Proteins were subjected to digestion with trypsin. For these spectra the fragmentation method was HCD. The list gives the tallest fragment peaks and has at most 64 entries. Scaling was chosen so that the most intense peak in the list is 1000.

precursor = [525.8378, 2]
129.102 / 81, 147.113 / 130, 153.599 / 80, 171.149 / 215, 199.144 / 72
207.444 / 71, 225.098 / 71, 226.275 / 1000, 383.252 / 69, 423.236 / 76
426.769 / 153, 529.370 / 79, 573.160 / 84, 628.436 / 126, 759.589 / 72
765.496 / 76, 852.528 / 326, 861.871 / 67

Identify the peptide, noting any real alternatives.
VVSHVVIGLK
Match probability: 0.99

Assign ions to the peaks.
147.113 [y1]; 529.370 [y5]; 628.436 [y6]; 765.496 [y7]; 383.252 [y7^2]; 852.528 [y8]; 426.769 [y8^2]; 199.144 [b2]; 423.236 [b4]; 129.102 [y1-18]; 171.149 [a2]; 225.098 [int(SH)]

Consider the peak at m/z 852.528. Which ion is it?
At m/z 852.528: y8, corresponding to the last 8 residues (SHVVIGLK), charge 1+.